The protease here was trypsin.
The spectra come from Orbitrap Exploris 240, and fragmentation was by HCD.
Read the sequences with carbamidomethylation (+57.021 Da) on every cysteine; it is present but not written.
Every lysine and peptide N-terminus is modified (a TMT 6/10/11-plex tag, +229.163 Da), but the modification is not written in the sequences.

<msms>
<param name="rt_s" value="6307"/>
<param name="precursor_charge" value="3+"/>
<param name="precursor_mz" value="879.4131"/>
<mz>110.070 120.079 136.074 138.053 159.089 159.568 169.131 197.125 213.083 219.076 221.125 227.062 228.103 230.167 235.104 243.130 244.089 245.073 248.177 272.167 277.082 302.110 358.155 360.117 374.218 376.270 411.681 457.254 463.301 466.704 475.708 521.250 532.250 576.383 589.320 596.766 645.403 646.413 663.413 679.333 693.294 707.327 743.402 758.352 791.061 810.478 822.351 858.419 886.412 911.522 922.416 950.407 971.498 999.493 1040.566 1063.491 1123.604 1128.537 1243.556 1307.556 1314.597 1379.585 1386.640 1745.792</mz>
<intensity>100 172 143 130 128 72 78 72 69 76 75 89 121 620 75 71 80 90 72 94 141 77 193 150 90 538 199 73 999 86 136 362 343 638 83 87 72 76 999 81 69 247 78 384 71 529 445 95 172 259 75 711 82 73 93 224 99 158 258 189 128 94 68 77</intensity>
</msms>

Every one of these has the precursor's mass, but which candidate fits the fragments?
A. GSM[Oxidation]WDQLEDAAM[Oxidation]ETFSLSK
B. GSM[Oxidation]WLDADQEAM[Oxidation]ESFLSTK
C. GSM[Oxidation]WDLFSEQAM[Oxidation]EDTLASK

A, i.e. GSM[Oxidation]WDQLEDAAM[Oxidation]ETFSLSK. The number of matched b and y ions is 14 for A, 6 for B and 6 for C.

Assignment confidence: 0.99
What each peak is: 376.270 y1, 463.301 y2, 576.383 y3, 663.413 y4, 810.478 y5, 911.522 y6, 1040.566 y7, 374.218 b2, 521.250 b3, 707.327 b4, 822.351 b5, 950.407 b6, 1063.491 b7, 1307.556 b9, 645.403 y4-H2O, 1123.604 y8-CH4SO, 457.254 b3-CH4SO, 758.352 b5-CH4SO, 886.412 b6-CH4SO, 999.493 b7-CH4SO, 1128.537 b8-CH4SO, 1243.556 b9-CH4SO, 1314.597 b10-CH4SO, 679.333 a4, 922.416 a6, 219.076 internal AM[Oxidation], 227.062 internal ED-H2O, 235.104 internal FS, 243.130 internal LE, 244.089 internal DQ, 245.073 internal ED, 277.082 internal M[Oxidation]E, 302.110 internal WD, 358.155 internal LED, 120.079 F immonium, 159.089 W immonium, 230.167 cleaved tag